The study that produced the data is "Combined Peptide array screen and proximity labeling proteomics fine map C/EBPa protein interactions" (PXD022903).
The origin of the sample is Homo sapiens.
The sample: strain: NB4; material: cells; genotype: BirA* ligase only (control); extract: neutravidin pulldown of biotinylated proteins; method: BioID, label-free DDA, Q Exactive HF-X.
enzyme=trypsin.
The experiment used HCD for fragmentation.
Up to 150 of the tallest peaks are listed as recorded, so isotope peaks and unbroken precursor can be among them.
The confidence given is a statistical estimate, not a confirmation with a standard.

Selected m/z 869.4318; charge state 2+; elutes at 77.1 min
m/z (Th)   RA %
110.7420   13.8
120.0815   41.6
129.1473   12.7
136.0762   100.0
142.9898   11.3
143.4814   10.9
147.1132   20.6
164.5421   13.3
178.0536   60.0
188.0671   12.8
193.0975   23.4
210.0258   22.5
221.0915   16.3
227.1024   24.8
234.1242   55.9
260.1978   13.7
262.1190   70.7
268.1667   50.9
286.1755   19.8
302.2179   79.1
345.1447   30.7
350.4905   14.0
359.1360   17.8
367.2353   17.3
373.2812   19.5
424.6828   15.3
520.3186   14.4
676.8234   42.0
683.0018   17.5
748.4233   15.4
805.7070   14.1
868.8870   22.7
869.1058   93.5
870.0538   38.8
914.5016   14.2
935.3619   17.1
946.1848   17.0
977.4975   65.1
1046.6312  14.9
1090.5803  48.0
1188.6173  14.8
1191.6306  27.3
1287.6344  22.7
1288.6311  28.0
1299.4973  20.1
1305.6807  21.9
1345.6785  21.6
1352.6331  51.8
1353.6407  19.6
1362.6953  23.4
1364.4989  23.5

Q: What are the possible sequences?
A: NFNGNTLDNDIM[Oxidation]LIK
Reliability: 99%

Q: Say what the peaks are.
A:
Imm-F	120.08
y1	147.11
a2	234.12
y2	260.20
b2	262.12
b3-NH3	359.14
y3	373.28
y4	520.32
y6	748.42
y8	977.50
y9	1090.58
y10	1191.63
y11	1305.68
y12-NH3	1345.68
y12	1362.70

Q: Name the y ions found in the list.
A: y1, y2, y3, y4, y6, y8, y9, y10, y11 and y12.

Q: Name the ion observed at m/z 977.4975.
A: m/z 977.4975 is due to y8, that is, the last 8 residues (DNDIMLIK), charge 1+.

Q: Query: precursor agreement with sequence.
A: The calculated m/z is 869.4274, so the error is +5.0 ppm.

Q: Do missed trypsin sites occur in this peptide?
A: None present.